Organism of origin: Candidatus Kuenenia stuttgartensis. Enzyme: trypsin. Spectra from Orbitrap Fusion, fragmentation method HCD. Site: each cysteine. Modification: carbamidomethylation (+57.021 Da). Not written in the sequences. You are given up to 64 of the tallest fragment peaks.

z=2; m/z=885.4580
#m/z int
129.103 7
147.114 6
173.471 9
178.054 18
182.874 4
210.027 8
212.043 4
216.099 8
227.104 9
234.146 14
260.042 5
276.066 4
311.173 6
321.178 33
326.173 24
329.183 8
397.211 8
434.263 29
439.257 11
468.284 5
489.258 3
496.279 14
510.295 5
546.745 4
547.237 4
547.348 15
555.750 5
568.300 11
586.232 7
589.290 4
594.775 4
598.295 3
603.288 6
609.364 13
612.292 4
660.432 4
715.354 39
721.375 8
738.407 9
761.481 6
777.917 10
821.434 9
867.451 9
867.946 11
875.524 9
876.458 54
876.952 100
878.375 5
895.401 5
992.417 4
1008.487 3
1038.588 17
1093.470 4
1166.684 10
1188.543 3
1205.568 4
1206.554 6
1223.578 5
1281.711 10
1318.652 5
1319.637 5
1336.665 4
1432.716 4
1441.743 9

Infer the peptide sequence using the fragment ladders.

Precursor m/z = 885.4580, charge = 2+, neutral mass = 1768.901 Da.

y fragments, read from the C-terminus, starting with one water and one proton (19.018):
y1 147.114: +128.096 = K
y2 234.146: +87.032 = S
y3 321.178: +87.032 = S
y4 434.263: +113.085 = L/I
y5 547.348: +113.085 = L/I
y6 660.432: +113.084 = L/I
y7 761.481: +101.049 = T
y8 875.524: +114.043 = N
y9 1038.588: +163.064 = Y
y10 1166.684: +128.096 = K
y11 1281.711: +115.027 = D
y12 1441.743: +160.032 = C(+57.02)
Last y ion to MH+: 328.17 = an unread stretch

b ladder as read from the N-terminus, with a proton (1.007) as the base:
b2 216.099: +215.092 = a gap that could be N + T, or Q + S
b3 329.183: +113.084 = L/I
b ion 895.401: +566.218 = an unread stretch
b ion 1223.578: +328.177 = an unread stretch
b ion 1336.665: +113.087 = L/I

Reading, N- to C-terminus: [215.092]LCDKYNTLLLSSK (unresolved stretches are given as masses). Each L may be isoleucine.

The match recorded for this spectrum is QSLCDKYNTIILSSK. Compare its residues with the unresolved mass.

- QS: calculated 215.091, observed 215.092
Peptide mass: 1768.903 Da (calculated).

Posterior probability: 99%
Fragment matches: 129.103 is y(1)-H2O, 147.114 is y(1), 216.099 is b(2), 234.146 is y(2), 276.066 is internal-CD, 311.173 is b(3)-H2O, 321.178 is y(3), 329.183 is b(3), 434.263 is y(4), 546.745 is b(9)-H2O(2+), 547.237 is b(9)-NH3(2+), 547.348 is y(5), 555.750 is b(9)(2+), 586.232 is b(5)-H2O, 603.288 is b(10)-H2O(2+), 612.292 is b(10)(2+), 660.432 is y(6), 721.375 is y(12)(2+), 761.481 is y(7), 777.917 is y(13)(2+), 821.434 is y(14)(2+), 875.524 is y(8), 876.458 is parent-H2O(2+), 876.952 is parent-NH3(2+), 878.375 is b(7)-NH3, 895.401 is b(7), 992.417 is b(8)-NH3, 1038.588 is y(9), 1093.470 is b(9)-NH3, 1166.684 is y(10), 1205.568 is b(10)-H2O, 1206.554 is b(10)-NH3, 1223.578 is b(10), 1281.711 is y(11), 1318.652 is b(11)-H2O, 1319.637 is b(11)-NH3, 1336.665 is b(11), 1432.716 is b(12)-NH3, 1441.743 is y(12)